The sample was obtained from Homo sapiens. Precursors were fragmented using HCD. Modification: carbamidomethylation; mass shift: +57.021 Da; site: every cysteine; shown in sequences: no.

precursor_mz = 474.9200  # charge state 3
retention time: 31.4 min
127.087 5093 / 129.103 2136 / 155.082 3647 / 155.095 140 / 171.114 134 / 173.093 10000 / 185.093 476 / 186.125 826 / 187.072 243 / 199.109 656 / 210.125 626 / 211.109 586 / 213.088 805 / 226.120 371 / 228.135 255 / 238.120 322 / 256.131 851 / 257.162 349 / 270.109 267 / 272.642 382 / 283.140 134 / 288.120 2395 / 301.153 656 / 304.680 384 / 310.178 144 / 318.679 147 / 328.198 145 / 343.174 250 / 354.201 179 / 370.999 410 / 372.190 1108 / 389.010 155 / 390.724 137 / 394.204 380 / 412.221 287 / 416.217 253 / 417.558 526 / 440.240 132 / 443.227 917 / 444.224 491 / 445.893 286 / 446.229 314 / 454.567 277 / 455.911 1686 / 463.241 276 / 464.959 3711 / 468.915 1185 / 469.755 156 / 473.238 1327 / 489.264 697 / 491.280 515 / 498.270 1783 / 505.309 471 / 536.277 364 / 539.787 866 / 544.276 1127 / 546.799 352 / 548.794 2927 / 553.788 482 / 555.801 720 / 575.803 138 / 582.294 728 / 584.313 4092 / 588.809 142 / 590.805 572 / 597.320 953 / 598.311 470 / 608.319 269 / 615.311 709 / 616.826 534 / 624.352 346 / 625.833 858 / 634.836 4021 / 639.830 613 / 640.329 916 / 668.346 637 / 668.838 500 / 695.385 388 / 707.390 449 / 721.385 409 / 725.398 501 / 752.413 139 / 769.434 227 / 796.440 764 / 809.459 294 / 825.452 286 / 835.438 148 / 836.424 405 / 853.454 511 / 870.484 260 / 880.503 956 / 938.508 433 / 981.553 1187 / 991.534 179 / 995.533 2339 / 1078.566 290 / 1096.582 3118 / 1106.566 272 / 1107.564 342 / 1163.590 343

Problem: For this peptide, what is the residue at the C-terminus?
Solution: Glycine, symbol G.

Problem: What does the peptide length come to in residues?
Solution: A total of 15 residues.

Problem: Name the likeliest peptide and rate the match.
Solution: GPTGERPLAAGKDPG (high)

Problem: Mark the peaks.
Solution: 127.087 a(2), 155.082 b(2), 171.114 int. PT-28, 173.093 y(2), 185.093 int. DP-28, 186.125 int. GK, 187.072 int. GE, 199.109 int. PT, 213.088 int. DP, 228.135 a(3), 238.120 b(3)-18, 256.131 b(3), 257.162 int. AGK, 270.109 y(3)-18, 272.642 y(6)^2+, 288.120 y(3), 301.153 int. GKD, 328.198 int. AAGK, 343.174 int. GER, 372.190 int. AGKD, 416.217 y(4), 440.240 b(9)^2+, 444.224 int. TGER, 455.911 y(14)^3+, 468.915 parent-18^3+, 473.238 y(5), 491.280 y(10)^2+, 544.276 y(6), 546.799 y(11)-18^2+, 555.801 y(11)^2+, 575.803 y(12)-17^2+, 584.313 y(12)^2+, 615.311 y(7), 616.826 b(13)-18^2+, 625.833 b(13)^2+, 634.836 y(13)^2+, 825.452 y(9), 981.553 y(10)